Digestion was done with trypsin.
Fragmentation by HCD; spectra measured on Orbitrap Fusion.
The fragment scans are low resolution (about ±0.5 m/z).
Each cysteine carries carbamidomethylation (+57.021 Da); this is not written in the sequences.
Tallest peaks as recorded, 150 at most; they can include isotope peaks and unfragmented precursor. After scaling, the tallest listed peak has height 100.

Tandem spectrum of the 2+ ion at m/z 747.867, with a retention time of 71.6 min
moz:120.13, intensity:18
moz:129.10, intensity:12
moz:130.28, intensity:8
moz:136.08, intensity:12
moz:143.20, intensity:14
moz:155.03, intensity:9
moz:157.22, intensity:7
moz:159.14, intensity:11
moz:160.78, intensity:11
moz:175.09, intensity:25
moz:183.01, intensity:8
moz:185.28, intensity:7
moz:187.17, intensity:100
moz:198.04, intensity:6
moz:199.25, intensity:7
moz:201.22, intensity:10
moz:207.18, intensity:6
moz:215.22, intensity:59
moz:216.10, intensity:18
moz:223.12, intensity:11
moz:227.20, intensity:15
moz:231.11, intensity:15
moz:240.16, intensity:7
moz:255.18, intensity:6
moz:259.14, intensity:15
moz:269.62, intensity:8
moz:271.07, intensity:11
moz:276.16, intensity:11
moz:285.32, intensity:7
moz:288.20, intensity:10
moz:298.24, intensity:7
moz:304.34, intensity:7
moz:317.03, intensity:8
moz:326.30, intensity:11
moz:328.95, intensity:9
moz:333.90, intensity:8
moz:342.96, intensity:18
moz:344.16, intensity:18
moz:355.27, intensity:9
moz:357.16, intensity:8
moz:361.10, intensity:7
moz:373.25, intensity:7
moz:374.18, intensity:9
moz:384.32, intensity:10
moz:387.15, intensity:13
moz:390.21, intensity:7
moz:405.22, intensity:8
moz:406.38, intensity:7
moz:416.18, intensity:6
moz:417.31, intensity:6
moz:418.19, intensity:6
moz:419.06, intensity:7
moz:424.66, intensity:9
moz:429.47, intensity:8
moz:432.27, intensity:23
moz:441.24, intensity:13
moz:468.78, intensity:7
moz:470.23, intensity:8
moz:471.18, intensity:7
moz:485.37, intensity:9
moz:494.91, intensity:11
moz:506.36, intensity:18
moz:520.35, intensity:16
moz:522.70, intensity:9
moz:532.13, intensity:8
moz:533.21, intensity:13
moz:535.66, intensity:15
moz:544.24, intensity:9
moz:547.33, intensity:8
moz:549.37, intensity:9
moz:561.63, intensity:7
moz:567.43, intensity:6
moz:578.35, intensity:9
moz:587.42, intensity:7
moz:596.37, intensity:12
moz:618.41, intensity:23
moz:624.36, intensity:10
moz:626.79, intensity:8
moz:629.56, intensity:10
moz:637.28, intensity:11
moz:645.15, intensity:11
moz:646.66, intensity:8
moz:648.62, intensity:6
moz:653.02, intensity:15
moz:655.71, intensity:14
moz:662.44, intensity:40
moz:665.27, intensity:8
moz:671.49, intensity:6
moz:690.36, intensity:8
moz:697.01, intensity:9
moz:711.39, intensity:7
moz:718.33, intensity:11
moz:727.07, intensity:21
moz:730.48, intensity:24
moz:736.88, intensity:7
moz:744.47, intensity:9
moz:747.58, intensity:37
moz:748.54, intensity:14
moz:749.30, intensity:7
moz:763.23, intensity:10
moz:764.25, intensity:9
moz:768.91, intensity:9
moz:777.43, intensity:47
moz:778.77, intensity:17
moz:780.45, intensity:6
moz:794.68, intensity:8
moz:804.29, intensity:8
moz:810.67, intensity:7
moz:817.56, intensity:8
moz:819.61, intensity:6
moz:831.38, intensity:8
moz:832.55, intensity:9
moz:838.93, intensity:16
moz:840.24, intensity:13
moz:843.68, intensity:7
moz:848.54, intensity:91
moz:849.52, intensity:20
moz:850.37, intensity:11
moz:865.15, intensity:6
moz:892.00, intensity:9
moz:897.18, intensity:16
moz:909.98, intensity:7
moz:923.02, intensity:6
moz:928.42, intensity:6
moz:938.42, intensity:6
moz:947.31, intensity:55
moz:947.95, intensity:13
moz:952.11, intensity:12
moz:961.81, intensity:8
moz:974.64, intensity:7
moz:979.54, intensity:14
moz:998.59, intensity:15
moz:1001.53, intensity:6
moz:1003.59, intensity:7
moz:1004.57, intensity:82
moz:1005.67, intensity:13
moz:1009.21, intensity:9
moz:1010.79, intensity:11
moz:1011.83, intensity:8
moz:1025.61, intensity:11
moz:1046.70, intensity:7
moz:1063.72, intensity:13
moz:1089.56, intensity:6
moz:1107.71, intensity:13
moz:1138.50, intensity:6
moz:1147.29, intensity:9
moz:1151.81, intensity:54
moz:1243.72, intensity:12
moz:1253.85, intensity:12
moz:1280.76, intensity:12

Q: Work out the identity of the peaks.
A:
* 175.09 = y1 +R
* 361.10 = y2 +W
* 432.27 = y3 +A
* 533.21 = y4 +T
* 662.44 = y5 +E
* 777.43 = y6 +D
* 848.54 = y7 +A
* 947.31 = y8 +V
* 1004.57 = y9 +G
* 1151.81 = y10 +F
* 1280.76 = y11 +E
* 215.22 = b2 +TL
* 344.16 = b3 +E
* 718.33 = b7
* 1063.72 = b10 +DET
* 157.22 = y1-H2O
* 831.38 = y7-NH3
* 326.30 = b3-H2O
* 187.17 = a2
* 520.35 = a5
* 120.13 = imm(F)
* 159.14 = imm(W)
* 849.52 = y7 13C
* 1005.67 = y9 13C

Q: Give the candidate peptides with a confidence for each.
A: TLEFGVADETAWR [99%]

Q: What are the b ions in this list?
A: b2, b3, b7 and b10.

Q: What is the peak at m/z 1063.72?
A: You are looking at b10 at m/z 1063.72, which corresponds to the first 10 residues (TLEFGVADET), charge 1+.

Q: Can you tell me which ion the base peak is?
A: m/z 187.17 is due to a2, that is, the first 2 residues (TL), charge 1+, minus CO.

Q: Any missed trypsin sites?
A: None present.